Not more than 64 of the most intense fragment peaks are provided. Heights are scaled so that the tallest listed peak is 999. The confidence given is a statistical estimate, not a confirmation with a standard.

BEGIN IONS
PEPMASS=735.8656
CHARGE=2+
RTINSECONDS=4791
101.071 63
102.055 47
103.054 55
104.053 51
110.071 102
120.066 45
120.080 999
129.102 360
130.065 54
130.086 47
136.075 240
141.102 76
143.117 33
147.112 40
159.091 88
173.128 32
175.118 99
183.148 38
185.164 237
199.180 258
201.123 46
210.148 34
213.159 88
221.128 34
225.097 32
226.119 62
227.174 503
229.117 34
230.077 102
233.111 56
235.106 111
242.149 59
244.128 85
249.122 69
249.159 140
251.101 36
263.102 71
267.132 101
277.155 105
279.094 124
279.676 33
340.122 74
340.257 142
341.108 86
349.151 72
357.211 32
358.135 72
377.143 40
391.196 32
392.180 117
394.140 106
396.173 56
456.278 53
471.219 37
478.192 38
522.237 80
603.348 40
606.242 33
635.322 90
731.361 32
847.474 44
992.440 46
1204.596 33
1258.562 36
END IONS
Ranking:
1. VIKDFMIQGGDFT [high]
PTMs: none | Molecular formula: C67H103N15O20S | Monoisotopic mass: 1469.7225 Da | Precursor mass error: -3.9 ppm | Share of listed intensity explained: 39% | Bonds covered: 6 of 12 | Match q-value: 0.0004 | Protein match: Peptidyl-prolyl cis-trans isomerase B (PPIB, P23284) | Neutral mass: 1469.717 Da
What each peak is:
  101.071 imm. Q
  102.055 y1-H2O
  104.053 imm. M
  120.066 y1
  120.080 imm. F
  185.164 a2
  213.159 b2
  230.077 internal GGD
  249.122 y2-H2O
  267.132 y2
  357.211 internal IKD
  358.135 internal QGGD
  377.143 internal GGDF
  391.196 internal KDF
  394.140 internal DFM
  456.278 b4
  478.192 y5-H2O
  522.237 internal KDFM
  603.348 b5
  606.242 y6-H2O
  847.474 b7
  1204.596 b11
  1258.562 y11

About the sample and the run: Species in the dataset: Mycobacterium tuberculosis and Homo sapiens. Proteins digested by filter-aided sample preparation (FASP) with trypsin; shotgun LC-MS/MS on an Ultimate 3000 nano-LC coupled to a Q Exactive mass spectrometer, data-dependent acquisition. Protease used: trypsin. Fragmentation was carried out by HCD, with Q Exactive as the instrument.